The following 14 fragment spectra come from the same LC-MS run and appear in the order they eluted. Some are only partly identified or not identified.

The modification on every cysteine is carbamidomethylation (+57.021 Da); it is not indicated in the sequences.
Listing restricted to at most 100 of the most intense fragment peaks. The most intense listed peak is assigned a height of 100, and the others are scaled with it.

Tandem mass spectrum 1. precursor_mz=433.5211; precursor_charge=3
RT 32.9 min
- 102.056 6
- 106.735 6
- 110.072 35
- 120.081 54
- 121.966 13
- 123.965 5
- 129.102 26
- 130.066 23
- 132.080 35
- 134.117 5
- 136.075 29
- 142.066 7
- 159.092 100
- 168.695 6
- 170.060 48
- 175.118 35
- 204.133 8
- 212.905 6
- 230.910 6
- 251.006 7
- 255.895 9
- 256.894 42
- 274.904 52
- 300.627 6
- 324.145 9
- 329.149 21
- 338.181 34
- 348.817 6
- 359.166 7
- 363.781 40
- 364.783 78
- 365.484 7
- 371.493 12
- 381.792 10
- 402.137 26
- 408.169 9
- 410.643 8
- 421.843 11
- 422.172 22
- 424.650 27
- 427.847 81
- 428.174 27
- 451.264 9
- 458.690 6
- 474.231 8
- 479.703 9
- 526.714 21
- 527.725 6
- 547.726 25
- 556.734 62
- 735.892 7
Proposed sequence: WHEEVEIYR and a calcium ion in place of two protons (+37.947 Da), position not fixed by the fragments 0.90
What each peak is:
- 102.056: immonium E
- 110.072: immonium H
- 136.075: immonium Y
- 159.092: immonium W
- 175.118: y1
- 300.627: y4-H2O++
- 324.145: b2
- 338.181: y2
- 359.166: y5++
- 371.493: y8+++
- 424.650: b6++
- 427.847: prec-NH3+++
- 451.264: y3
- 547.726: y8-H2O++
- 556.734: y8++

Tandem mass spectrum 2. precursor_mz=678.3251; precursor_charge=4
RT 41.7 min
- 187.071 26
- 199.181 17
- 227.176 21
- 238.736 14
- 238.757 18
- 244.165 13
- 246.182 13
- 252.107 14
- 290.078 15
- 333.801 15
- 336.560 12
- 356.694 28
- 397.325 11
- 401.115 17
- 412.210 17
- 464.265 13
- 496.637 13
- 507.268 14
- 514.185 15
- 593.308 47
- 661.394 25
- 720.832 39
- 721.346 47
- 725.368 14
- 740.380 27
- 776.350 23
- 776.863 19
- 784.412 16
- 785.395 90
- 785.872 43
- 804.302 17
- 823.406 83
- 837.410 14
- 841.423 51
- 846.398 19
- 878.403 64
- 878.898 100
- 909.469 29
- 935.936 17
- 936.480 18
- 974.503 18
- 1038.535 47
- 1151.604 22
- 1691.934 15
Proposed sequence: VIHNEFTLGEECELETM(ox)TGEKVK selected as M+1 0.90
What each peak is:
- 246.182: y2
- 412.210: b7-H2O++
- 464.265: b4
- 593.308: b5
- 661.394: y6
- 720.832: y12++
- 740.380: b6
- 776.350: y13-H2O++
- 776.863: y13-NH3++
- 823.406: b7-H2O
- 841.423: b7
- 846.398: y15-CH4SO++
- 878.403: y15++
- 878.898: y15++ isotope
- 909.469: y8
- 936.480: b8-H2O
- 1038.535: y9
- 1151.604: y10

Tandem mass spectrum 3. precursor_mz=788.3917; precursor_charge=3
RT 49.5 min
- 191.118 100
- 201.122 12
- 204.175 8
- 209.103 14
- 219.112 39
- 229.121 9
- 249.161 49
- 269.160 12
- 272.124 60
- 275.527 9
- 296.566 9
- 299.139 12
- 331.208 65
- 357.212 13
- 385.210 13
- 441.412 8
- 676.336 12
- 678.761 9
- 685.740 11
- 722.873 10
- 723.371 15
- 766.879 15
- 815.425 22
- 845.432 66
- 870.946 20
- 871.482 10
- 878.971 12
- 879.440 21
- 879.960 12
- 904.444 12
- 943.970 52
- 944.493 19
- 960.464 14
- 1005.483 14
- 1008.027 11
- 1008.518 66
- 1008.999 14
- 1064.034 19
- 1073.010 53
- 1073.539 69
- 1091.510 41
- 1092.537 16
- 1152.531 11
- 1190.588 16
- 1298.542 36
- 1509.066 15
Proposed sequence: AFEEEQALRGNLTDLETN(deam)GVR 0.90
What each peak is:
- 191.118: a2
- 219.112: b2
- 272.124: int. N(deam)GV
- 331.208: y3
- 676.336: y6
- 723.371: y13++
- 815.425: y15++
- 870.946: y16-NH3++
- 904.444: y8
- 943.970: y17++
- 1005.483: y9
- 1008.518: y18++
- 1064.034: y19-H2O++
- 1073.010: y19++

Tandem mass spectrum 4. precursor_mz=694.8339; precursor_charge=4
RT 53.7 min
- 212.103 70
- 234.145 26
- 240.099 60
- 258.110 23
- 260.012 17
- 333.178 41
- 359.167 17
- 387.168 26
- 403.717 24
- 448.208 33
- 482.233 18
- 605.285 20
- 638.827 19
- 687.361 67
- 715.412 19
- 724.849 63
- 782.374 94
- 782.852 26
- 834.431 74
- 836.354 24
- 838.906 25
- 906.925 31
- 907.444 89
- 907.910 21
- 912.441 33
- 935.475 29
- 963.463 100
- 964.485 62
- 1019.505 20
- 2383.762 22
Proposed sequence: YVRPGGGFEPNFTLFEKCEVN(deam)GEK selected as M+1 0.90
What each peak is:
- 212.103: int. PGG
- 333.178: y3
- 448.208: y4
- 482.233: b9++
- 687.361: b7
- 834.431: b8
- 836.354: y7
- 906.925: y15++
- 935.475: a9
- 963.463: b9

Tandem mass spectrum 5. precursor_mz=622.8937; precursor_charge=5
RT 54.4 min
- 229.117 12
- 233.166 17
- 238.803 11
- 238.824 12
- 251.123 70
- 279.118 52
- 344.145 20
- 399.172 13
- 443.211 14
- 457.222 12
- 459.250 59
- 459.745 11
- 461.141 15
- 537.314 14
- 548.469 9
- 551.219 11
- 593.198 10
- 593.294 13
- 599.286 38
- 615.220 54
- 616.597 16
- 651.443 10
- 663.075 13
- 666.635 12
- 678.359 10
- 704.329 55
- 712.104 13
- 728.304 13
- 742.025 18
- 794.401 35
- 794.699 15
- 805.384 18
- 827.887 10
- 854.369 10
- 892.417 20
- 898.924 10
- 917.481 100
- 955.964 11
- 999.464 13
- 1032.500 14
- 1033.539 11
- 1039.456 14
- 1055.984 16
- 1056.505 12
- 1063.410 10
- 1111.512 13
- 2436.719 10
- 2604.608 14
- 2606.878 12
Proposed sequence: CNADPGLSALLSDHRGATYAFSGSHYWR selected as M+1 0.90
What each peak is:
- 461.141: b4
- 599.286: y15+++
- 615.220: b6
- 666.635: y17+++
- 704.329: y18+++
- 728.304: b7
- 742.025: y19+++
- 805.384: y6
- 892.417: y7
- 999.464: b10
- 1039.456: y8
- 1055.984: y18++

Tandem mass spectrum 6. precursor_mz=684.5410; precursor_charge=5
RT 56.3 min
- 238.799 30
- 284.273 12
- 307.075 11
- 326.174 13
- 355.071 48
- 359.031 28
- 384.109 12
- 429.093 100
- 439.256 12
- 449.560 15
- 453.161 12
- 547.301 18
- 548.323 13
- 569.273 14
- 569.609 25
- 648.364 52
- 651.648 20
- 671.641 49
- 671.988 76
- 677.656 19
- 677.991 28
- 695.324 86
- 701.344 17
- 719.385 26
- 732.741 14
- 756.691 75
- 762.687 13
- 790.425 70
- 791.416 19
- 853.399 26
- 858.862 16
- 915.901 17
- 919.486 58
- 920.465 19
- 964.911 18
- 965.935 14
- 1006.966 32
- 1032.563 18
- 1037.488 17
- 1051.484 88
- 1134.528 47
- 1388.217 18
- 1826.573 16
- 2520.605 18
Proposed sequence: RKIHSMCPDCPHPVDLSAPSVLEAATESLAK selected as M+2 0.90
What each peak is:
- 547.301: y5
- 648.364: y6
- 677.656: b17+++
- 677.991: b17+++ isotope
- 719.385: y7
- 762.687: b20+++
- 790.425: y8
- 915.901: b15++
- 919.486: y9
- 1006.966: b17-H2O++
- 1032.563: y10
- 1051.484: b18++
- 1134.528: b20-H2O++

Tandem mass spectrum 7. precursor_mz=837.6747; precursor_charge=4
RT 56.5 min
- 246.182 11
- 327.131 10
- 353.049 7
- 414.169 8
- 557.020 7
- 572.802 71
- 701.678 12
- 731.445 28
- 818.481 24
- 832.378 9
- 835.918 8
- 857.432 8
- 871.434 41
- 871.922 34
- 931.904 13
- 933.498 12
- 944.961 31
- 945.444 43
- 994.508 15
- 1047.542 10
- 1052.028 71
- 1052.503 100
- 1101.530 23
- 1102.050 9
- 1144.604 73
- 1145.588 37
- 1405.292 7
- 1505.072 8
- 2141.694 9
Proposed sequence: LKETEYNVRDHGDLAFVDVPNDSPFQIVK selected as M+2 0.90
What each peak is:
- 246.182: y2
- 327.131: int. PND
- 572.802: y10++
- 701.678: b18+++
- 731.445: y6
- 818.481: y7
- 835.918: b14++
- 871.434: b15++
- 933.498: y8
- 944.961: b16++
- 994.508: b17++
- 1047.542: y9
- 1052.028: b18++
- 1101.530: b19++
- 1144.604: y10

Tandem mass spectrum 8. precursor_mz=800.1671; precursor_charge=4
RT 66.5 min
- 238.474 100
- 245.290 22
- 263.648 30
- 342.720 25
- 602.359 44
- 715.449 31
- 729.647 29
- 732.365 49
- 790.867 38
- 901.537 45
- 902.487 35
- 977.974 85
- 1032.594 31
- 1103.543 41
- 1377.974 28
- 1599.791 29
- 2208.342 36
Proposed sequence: ERVEAFLGAELCQEAHNPIMSVLGQAAKK selected as M+1 0.90
What each peak is:
- 602.359: y6
- 715.449: y7
- 732.365: b6
- 901.537: y9
- 902.487: b8
- 977.974: b17++
- 1032.594: y10
- 1103.543: y20-H2O++

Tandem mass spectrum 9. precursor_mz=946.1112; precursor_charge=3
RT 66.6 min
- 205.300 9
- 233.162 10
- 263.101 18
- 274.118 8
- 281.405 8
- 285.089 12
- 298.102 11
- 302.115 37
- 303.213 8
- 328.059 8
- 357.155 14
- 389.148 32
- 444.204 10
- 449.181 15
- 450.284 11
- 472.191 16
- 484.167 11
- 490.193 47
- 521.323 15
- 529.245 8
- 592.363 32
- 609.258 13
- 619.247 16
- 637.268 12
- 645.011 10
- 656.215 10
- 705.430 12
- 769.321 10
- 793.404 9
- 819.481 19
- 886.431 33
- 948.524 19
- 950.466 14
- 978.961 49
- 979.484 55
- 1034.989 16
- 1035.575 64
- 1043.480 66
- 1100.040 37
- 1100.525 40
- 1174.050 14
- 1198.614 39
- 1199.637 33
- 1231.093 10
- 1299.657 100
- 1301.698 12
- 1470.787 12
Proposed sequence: TSWDFIEGEADDGITYSENIAAFKR selected as M+1 0.99
What each peak is:
- 263.101: int. DF
- 274.118: int. SW
- 302.115: int. WD
- 303.213: y2
- 357.155: b3-H2O
- 389.148: int. SWD
- 449.181: int. WDF
- 450.284: y3
- 472.191: b4-H2O
- 490.193: b4
- 521.323: y4
- 592.363: y5
- 619.247: b5-H2O
- 637.268: b5
- 705.430: y6
- 819.481: y7
- 948.524: y8
- 950.466: y17++
- 978.961: y18++
- 1034.989: y19-NH3++
- 1035.575: y9
- 1043.480: y19++
- 1100.040: y20++
- 1198.614: y10
- 1231.093: y22++
- 1299.657: y11

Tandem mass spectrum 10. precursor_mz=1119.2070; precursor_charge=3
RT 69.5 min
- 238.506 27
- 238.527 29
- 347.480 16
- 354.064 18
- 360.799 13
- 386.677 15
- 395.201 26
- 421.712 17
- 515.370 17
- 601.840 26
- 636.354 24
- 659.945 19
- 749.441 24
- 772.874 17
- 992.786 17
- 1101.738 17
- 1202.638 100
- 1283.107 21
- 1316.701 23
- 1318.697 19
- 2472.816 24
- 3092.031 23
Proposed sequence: KMVNSVEGCAGDALAGFVACNPDLQLLQGYR selected as M+2 0.45 / KMVN(deam)SVEGCAGDALAGFVACNPDLQLLQGYR selected as M+1 0.10
Deamidation and a 13C precursor both add about 1 Da.
What each peak is, assuming the first:
- 395.201: y3
- 601.840: y10++
- 636.354: y5
- 749.441: y6
- 1202.638: y10
- 1316.701: y11

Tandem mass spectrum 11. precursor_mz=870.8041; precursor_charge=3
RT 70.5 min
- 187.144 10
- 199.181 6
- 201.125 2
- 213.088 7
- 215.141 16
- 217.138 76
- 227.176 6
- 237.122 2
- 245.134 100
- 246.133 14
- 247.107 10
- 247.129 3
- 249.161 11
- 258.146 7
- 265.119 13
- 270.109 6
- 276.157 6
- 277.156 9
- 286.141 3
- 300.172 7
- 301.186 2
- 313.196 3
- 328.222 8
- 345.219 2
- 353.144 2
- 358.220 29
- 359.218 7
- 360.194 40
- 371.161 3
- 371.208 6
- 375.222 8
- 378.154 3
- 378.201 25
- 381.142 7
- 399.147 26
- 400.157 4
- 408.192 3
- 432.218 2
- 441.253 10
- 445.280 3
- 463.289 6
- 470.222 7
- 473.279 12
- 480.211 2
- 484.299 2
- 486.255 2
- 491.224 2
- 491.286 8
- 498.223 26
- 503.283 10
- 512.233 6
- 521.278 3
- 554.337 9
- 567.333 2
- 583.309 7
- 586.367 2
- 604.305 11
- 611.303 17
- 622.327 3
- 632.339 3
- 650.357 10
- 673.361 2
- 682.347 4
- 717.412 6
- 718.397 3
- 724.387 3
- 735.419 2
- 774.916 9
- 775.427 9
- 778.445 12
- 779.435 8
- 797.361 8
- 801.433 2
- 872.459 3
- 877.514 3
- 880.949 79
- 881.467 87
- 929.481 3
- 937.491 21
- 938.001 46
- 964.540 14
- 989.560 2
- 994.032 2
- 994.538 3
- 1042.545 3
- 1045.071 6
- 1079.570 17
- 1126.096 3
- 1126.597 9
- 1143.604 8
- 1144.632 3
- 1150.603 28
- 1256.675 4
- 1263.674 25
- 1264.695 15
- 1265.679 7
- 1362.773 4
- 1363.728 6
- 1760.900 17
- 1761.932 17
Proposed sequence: MLIYTILPDGEVIADSVKFQVEK selected as M+2 0.99
What each peak is:
- 187.144: int. TI-CO
- 199.181: int. LI-CO
- 213.088: int. PD
- 215.141: int. TI
- 217.138: a2
- 227.176: int. LI
- 237.122: int. YT-CO
- 245.134: b2
- 247.107: int. YT-H2O
- 249.161: int. IY-CO
- 258.146: y2-H2O
- 265.119: int. YT
- 270.109: int. PDG
- 276.157: y2
- 277.156: int. IY
- 286.141: int. GEV
- 328.222: int. TIL
- 358.220: b3
- 360.194: int. IYT-H2O
- 375.222: y3
- 378.201: int. IYT
- 399.147: int. PDGE
- 486.255: y4-NH3
- 491.286: int. LIYT
- 498.223: int. PDGEV
- 503.283: y4
- 521.278: b4
- 604.305: b5-H2O
- 611.303: int. PDGEVI
- 622.327: b5
- 632.339: y11++
- 650.357: y5
- 673.361: y12-NH3++
- 717.412: b6-H2O
- 735.419: b6
- 774.916: y14++
- 778.445: y6
- 872.459: y16-NH3++
- 877.514: y7
- 880.949: y16++
- 937.491: y17++
- 964.540: y8
- 994.032: y18++
- 994.538: y18++ isotope
- 1042.545: b9-H2O
- 1079.570: y9
- 1126.096: y20++
- 1126.597: y20++ isotope
- 1150.603: y10
- 1263.674: y11
- 1362.773: y12
- 1760.900: y16

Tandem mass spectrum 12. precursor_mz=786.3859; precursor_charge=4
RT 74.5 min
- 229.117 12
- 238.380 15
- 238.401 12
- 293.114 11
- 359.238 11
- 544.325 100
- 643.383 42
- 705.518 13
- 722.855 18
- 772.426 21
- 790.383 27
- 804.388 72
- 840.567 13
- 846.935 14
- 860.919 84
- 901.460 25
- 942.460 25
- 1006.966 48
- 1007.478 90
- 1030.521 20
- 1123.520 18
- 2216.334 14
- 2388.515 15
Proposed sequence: IAIDNGFRHFDSAYLYEVEEEVGQAIR selected as M+1 0.90
What each peak is:
- 229.117: int. ID
- 293.114: int. YE
- 359.238: y3
- 544.325: y5
- 643.383: y6
- 722.855: b13++
- 772.426: y7
- 804.388: b14++
- 860.919: b15++
- 901.460: y8
- 942.460: b16++
- 1006.966: b17++
- 1030.521: y9

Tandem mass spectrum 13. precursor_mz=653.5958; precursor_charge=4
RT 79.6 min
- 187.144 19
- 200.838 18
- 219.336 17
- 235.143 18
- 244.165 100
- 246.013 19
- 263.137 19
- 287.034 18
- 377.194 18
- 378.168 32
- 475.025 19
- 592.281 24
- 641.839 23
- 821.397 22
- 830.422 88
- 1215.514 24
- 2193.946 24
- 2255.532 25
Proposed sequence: ITYVDFLVYDVLDQHRIFEPK selected as M+1 0.60
What each peak is:
- 187.144: a2
- 235.143: int. YV-CO
- 244.165: y2
- 263.137: int. YV
- 378.168: int. YVD
- 641.839: y10++
- 830.422: y13++

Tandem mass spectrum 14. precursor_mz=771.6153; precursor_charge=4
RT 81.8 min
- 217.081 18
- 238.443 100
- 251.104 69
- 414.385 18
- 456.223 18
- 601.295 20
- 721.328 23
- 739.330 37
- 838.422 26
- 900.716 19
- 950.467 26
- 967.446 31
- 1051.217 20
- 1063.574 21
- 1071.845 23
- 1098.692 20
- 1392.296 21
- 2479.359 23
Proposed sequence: SNHALSEVEAESDSFMNAVLWLHTHLGS selected as M+2 0.55
What each peak is:
- 721.328: b7-H2O
- 739.330: b7
- 838.422: b8
- 950.467: y8
- 967.446: b9
- 1063.574: y9

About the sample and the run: Source species: Rattus norvegicus. Sample details: treatment: vehicle (DMSO); dose: 0 µM (1% DMSO); time: 24 h. Digest: trypsin. Recorded on Q Exactive.